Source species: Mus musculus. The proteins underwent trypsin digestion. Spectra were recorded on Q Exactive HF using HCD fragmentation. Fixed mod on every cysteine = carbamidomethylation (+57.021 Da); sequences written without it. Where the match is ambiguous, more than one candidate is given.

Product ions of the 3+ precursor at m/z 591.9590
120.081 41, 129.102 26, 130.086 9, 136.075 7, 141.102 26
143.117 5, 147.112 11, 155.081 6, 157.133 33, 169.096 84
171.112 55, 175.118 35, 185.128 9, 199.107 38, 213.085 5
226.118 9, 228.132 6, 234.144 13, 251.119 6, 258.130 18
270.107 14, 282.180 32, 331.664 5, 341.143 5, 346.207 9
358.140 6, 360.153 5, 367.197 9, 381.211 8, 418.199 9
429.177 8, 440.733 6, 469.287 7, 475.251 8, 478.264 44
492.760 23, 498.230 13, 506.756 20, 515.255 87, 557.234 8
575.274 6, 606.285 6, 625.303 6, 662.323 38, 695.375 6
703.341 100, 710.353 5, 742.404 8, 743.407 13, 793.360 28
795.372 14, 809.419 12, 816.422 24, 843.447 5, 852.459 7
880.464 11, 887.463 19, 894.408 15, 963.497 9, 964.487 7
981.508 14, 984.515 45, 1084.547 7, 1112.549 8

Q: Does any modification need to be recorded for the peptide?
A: No, none to report.

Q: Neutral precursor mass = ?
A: Result 1772.855 Da; calc: (m/z − 1.00728) × 3.

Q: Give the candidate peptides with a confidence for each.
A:
  ALQRPENATMFPQDR [very strong]

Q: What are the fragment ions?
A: imm(F) at 120.081, a2 at 157.133, y1 at 175.118, b2 at 185.128, y4++ at 258.130, y5++ at 331.664, internal PEN at 341.143, y3 at 418.199, b8++ at 440.733, b4 at 469.287, y4-NH3 at 498.230, y4 at 515.255, y5 at 662.323, b6 at 695.375, y6 at 793.360, y13++ at 795.372, b7 at 809.419, a8 at 852.459, b8 at 880.464, y7 at 894.408, b9-H2O at 963.497, b9-NH3 at 964.487, b9 at 981.508, a10 at 1084.547, b10 at 1112.549